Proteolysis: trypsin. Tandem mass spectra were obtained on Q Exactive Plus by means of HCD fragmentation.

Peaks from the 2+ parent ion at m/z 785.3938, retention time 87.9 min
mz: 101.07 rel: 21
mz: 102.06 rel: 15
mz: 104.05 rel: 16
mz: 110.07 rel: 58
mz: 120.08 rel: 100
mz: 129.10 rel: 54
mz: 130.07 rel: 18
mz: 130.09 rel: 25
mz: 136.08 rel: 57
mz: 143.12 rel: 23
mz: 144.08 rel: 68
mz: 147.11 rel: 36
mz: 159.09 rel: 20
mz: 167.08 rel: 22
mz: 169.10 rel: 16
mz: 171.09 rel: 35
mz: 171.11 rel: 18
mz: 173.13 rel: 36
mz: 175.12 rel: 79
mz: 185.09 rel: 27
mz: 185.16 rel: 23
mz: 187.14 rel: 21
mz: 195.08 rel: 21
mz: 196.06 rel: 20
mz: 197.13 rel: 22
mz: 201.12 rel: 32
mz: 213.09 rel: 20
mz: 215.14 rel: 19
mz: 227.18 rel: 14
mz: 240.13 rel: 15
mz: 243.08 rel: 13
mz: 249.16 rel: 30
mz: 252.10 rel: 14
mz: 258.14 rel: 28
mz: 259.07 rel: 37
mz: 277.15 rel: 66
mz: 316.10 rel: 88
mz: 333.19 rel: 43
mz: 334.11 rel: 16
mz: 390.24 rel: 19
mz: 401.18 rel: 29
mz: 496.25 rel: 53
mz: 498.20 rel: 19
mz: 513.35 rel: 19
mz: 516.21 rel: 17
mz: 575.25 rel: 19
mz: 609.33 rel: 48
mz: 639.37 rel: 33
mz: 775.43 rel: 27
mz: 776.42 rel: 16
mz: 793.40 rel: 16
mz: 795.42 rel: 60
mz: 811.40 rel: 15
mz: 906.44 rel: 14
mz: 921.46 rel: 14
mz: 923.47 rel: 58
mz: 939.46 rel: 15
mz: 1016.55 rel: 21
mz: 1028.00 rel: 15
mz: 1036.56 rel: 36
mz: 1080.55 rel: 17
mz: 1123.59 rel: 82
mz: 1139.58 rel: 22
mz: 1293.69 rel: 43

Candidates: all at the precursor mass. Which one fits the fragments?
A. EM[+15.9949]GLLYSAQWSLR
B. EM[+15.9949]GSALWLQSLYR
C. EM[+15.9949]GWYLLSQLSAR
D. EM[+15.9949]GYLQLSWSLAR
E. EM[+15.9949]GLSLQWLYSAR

Option: E; peptide: EM[+15.9949]GLSLQWLYSAR. Match counts for b and y ions: 4 for A, 3 for B, 4 for C, 3 for D and 10 for E.

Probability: 0.99
Ions assigned: 175.12 y1; 333.19 y3; 496.25 y4; 609.33 y5; 795.42 y6; 923.47 y7; 1036.56 y8; 1123.59 y9; 1293.69 y11; 334.11 b3; 906.44 y7-17; 213.09 b2-64; 259.07 b2-18; 316.10 b3-18; 516.21 b5-18; 102.06 a1; 240.13 internal GLS-18; 258.14 internal GLS; 101.07 imm(Q); 104.05 imm(M); 136.08 imm(Y); 159.09 imm(W)